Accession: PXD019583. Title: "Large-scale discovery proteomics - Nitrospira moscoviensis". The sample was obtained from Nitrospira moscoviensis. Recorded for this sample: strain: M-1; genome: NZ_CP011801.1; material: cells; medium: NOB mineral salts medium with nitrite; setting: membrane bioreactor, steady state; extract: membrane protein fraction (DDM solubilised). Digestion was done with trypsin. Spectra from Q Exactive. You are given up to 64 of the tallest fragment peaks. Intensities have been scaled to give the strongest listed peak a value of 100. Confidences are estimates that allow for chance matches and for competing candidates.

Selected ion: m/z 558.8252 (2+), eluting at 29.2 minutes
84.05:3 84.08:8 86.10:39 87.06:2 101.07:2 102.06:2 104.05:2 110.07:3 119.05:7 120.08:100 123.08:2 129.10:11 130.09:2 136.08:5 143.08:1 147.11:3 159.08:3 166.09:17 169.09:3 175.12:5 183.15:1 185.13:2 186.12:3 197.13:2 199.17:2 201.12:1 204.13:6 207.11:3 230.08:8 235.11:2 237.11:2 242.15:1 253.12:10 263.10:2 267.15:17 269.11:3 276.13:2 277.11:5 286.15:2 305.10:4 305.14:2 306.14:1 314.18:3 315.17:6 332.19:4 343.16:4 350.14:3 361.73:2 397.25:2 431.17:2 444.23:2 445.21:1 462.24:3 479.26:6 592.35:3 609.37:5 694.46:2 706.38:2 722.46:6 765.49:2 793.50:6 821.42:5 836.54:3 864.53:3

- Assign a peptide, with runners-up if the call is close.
  ERPILLAASF
Estimated confidence: firm, 98%
Not ruled out: none found

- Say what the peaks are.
  84.05 [imm. E-18], 86.10 [imm. L/I], 102.06 [a1], 120.08 [imm. F], 143.08 [int AA], 159.08 [int AS], 166.09 [y1], 185.13 [int LA], 235.11 [y2-18], 253.12 [y2], 286.15 [b2], 306.14 [y3-18], 361.73 [b6^2+], 397.25 [b7^2+], 479.26 [b4-17], 592.35 [b5-17], 609.37 [b5], 722.46 [b6], 793.50 [b7], 836.54 [a8], 864.53 [b8]